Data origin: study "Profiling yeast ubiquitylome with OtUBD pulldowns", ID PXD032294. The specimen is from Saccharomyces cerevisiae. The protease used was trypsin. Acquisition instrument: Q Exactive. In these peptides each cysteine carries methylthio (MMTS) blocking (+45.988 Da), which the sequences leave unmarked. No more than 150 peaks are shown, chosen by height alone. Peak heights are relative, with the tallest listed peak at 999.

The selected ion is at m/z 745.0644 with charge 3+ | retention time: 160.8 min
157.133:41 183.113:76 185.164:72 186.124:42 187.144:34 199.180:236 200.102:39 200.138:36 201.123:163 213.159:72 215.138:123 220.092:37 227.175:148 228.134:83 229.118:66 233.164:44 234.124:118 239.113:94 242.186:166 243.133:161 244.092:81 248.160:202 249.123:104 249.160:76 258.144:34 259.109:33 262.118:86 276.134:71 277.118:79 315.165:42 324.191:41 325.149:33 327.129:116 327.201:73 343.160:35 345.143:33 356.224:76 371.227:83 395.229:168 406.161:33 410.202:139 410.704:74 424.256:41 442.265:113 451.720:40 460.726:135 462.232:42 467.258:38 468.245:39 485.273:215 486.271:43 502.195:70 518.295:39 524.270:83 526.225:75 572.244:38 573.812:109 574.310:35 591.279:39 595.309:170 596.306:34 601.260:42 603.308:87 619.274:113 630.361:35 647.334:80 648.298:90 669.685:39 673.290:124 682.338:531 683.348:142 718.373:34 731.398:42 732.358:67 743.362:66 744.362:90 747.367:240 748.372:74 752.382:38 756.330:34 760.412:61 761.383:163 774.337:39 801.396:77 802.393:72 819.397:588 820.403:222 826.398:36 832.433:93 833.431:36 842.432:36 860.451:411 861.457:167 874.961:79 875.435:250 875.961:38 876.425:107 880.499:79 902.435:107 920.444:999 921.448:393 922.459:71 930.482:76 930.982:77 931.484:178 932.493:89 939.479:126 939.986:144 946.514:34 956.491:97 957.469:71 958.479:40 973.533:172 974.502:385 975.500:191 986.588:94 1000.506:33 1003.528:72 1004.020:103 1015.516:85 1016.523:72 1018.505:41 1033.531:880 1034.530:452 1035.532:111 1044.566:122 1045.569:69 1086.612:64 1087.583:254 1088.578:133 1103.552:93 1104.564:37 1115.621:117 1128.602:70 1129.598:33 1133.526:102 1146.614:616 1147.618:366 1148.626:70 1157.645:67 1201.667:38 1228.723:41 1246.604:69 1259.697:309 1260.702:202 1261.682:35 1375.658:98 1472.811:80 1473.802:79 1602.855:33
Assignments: 248.160 is y2 +TK, 395.229 is y3 +F, 524.270 is y4 +E, 595.309 is y5 +A, 682.338 is y6 +S, 819.397 is y7 +H, 410.202 is y7(2+), 920.444 is y8 +T, 460.726 is y8(2+), 1033.531 is y9 +I, 1146.614 is y10 +I, 573.812 is y10(2+), 1259.697 is y11 +I, 1472.811 is y14 +GGV, 874.961 is y16(2+) +FE, 939.479 is y17(2+) +E, 1003.528 is y18(2+) +K, 228.134 is b2 +(+43.01)-AL, 356.224 is b3 +K, 485.273 is b4 +E, 761.383 is b6 +FE, 875.435 is b8 +GG, 974.502 is b9 +V, 1087.583 is b10 +I, 801.396 is y7-H2O, 902.435 is y8-H2O, 451.720 is y8-H2O(2+), 1015.516 is y9-H2O, 1128.602 is y10-H2O, 930.482 is y17-H2O(2+), 467.258 is b4-H2O, 468.245 is b4-NH3, 743.362 is b6-H2O, 956.491 is b9-H2O, 957.469 is b9-NH3, 200.138 is a2, 185.164 is internal VI-CO, 187.144 is internal IT-CO, 199.180 is internal II-CO, 213.159 is internal VI, 215.138 is internal IT, 227.175 is internal II, 239.113 is internal TH, 242.186 is internal LK, 244.092 is internal EGG, 249.123 is internal FT, 258.144 is internal KE, 259.109 is internal EF-H2O, 277.118 is internal EF, 327.201 is internal GGVI, 343.160 is internal EGGV, 371.227 is internal LKE, 406.161 is internal EFE, 518.295 is internal LKEF, 410.704 is y7(2+) iso1, 574.310 is y10(2+) iso1, 802.393 is y7-H2O iso1, 820.403 is y7 iso1, 921.448 is y8 iso1, 922.459 is y8 iso2, 930.982 is y17-H2O(2+) iso1, 939.986 is y17(2+) iso1, 958.479 is b9-NH3 iso1, 975.500 is b9 iso1, 1016.523 is y9-H2O iso1, 1034.530 is y9 iso1, 1035.532 is y9 iso2, 1088.578 is b10 iso1, 1129.598 is y10-H2O iso1, 1147.618 is y10 iso1, 1148.626 is y10 iso2, 1260.702 is y11 iso1, 1473.802 is y14 iso1
Putative peptide: (+43.01)-ALKEFEGGVIIITHSAEFTK, probability 0.85
Mods: carbamylation on the N-terminus
Elemental formula: C102H161N25O31
Intensity explained: 67%
Bonds covered: 15 of 19
Observed mass: 2232.171 Da
Residues the ladder does not order: A1-L2, F5-E6, T19-K20